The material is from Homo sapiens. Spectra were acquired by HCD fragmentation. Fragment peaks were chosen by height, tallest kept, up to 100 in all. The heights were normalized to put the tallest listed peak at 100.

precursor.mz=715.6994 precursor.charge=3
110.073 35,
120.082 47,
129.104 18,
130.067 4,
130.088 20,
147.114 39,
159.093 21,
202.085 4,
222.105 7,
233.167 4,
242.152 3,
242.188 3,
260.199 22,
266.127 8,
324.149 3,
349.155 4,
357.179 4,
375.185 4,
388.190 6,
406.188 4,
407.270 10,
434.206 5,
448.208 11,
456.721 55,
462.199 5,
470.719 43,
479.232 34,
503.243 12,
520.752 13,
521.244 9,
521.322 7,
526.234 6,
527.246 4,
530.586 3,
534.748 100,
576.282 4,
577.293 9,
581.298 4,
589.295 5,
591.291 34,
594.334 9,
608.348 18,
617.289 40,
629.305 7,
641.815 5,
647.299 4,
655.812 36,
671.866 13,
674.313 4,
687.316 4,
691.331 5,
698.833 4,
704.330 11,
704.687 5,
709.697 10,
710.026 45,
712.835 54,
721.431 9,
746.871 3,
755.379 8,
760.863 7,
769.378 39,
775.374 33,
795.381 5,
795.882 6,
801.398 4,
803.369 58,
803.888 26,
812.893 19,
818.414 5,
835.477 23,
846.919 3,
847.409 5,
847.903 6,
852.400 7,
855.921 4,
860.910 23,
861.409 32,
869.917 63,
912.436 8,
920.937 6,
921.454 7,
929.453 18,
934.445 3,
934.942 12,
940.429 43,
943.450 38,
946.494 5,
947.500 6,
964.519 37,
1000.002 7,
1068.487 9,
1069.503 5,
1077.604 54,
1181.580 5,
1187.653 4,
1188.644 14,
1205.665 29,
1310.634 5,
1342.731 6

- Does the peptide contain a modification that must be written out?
  None.

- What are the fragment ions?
  147.114 is y1, 260.199 is y2, 407.270 is y3, 608.348 is y5, 721.431 is y6, 835.477 is y7, 964.519 is y8, 1077.604 is y9, 1205.665 is y10, 1342.731 is y11, 671.866 is y11++, 375.185 is b3, 503.243 is b4, 617.289 is b5, 803.369 is b6, 940.429 is b7, 470.719 is b7++, 1068.487 is b8, 534.748 is b8++, 1181.580 is b9, 591.291 is b9++, 655.812 is b10++, 712.835 is b11++, 769.378 is b12++, 812.893 is b13++, 869.917 is b14++, 943.450 is b15++, 1000.002 is b16++, 129.104 is y1-H2O, 130.088 is y1-NH3, 242.188 is y2-H2O, 947.500 is y8-NH3, 1187.653 is y10-H2O, 1188.644 is y10-NH3, 594.334 is y10-H2O++, 526.234 is b8-NH3++, 647.299 is b10-NH3++, 760.863 is b12-NH3++, 803.888 is b13-H2O++, 860.910 is b14-H2O++, 861.409 is b14-NH3++, 934.445 is b15-H2O++, 934.942 is b15-NH3++, 589.295 is a5, 775.374 is a6, 912.436 is a7, 709.697 is precursor-H2O+++, 710.026 is precursor-NH3+++, 202.085 is int SN, 242.152 is int QL, 266.127 is int HQ, 324.149 is int WH, 349.155 is int SNF, 357.179 is int LEN, 110.073 is immonium H, 120.082 is immonium F, 159.093 is immonium W

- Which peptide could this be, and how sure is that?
  RSMQNWHQLENLSNFIK
Certainty: 99%
Lower-ranked matches: none